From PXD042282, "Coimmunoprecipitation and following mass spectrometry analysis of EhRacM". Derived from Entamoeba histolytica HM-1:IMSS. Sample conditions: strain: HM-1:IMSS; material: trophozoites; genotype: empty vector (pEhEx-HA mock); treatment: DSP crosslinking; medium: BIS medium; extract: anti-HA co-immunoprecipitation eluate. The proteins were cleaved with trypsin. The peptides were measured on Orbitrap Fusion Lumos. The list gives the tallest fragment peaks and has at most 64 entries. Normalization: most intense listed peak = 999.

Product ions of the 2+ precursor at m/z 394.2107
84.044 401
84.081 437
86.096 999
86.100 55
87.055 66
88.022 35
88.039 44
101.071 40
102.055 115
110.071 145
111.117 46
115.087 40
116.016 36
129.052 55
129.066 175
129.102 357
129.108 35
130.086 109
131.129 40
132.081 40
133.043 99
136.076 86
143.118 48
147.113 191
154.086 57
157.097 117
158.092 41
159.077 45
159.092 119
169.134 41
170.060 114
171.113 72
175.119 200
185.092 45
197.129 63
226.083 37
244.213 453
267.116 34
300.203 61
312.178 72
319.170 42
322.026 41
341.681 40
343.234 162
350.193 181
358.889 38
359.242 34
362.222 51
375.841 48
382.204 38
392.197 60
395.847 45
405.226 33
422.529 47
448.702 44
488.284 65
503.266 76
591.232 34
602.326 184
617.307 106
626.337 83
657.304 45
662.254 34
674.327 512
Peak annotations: 84.081 -> immonium K-NH3, 86.096 -> immonium L/I, 87.055 -> immonium N, 129.102 -> y1-H2O, 130.086 -> y1-NH3, 133.043 -> immonium C(cam), 143.118 -> a2, 147.113 -> y1, 171.113 -> b2, 343.234 -> y3, 503.266 -> y4, 617.307 -> y5, 657.304 -> y6-NH3, 674.327 -> y6
Matches:
1. LGNC(cam)PVK	0.99
Modifications: carbamidomethylation on C4 | Chemical formula: C33H58N10O10S | Calculated mass: 786.4058 Da | Precursor mass error: +1.3 ppm | Intensity explained: 45% | Bonds covered: 5 of 6 | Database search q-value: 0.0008 | Taxon: Entamoeba histolytica | Stretches of unproven order: P5-V6